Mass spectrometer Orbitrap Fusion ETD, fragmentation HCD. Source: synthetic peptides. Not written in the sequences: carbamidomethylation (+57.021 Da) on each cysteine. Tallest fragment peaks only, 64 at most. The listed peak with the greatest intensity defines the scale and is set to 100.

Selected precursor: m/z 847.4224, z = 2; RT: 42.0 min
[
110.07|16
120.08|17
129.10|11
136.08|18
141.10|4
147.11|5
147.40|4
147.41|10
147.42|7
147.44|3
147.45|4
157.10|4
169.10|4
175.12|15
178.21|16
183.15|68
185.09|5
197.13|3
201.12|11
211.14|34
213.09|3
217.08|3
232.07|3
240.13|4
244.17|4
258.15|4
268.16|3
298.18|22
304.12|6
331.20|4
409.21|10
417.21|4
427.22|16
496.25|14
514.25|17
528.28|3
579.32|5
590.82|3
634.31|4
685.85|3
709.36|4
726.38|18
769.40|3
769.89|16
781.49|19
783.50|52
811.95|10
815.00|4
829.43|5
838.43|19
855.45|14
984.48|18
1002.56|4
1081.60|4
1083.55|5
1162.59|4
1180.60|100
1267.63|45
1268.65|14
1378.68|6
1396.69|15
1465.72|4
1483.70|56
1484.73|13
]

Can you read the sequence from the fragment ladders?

The uncharged mass of the precursor at m/z 847.4224 (2+) is 1692.830 Da.

For the y series, read from the C-terminus and start from water plus a proton (19.018):
y1 175.12: +156.10 = R
y 579.32: +404.20 = a gap (residues unknown)
y 726.38: +147.06 = F
y 984.48: +258.10 = perhaps E + E
y 1083.55: +99.07 = V
y 1180.60: +97.05 = P
y 1267.63: +87.03 = S
y 1396.69: +129.06 = E
y 1483.70: +87.01 = S
Intact peptide (MH+) less the final y ion: 210.14 = perhaps L/I + P (order unknown)

From the N-terminus, the b series, with one proton (1.007) as its origin:
b2 211.14: +210.13 = perhaps L/I + P (order unknown)
b3 298.18: +87.04 = S
b4 427.22: +129.04 = E
b5 514.25: +87.03 = S

What the steps support is {210.13}SESPV{258.10}F{404.20}R; they leave the rest open.

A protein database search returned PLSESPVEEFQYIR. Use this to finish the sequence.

PL weighs 210.137, for the gap of 210.13.
EE weighs 258.085, for the gap of 258.10.
QYI weighs 404.206, for the gap of 404.20.
The whole peptide comes to 1692.836 Da, against 1692.830 measured.

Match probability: 0.99
Identified fragments: 120.08: immonium F; 136.08: immonium Y; 157.10: internal SP-CO; 175.12: y1; 183.15: a2; 185.09: internal SP; 197.13: internal PV; 201.12: internal LS; 211.14: b2; 217.08: internal SE; 298.18: b3; 304.12: internal SES; 409.21: b4-H2O; 427.22: b4; 496.25: b5-H2O; 514.25: b5; 579.32: y4; 590.82: y9²⁺; 634.31: y10²⁺; 709.36: y5-NH3; 726.38: y5; 838.43: parent-H2O²⁺; 855.45: y6; 984.48: y7; 1083.55: y8; 1162.59: y9-H2O; 1180.60: y9; 1267.63: y10; 1268.65: y10+i; 1378.68: y11-H2O; 1396.69: y11; 1465.72: y12-H2O; 1483.70: y12; 1484.73: y12+i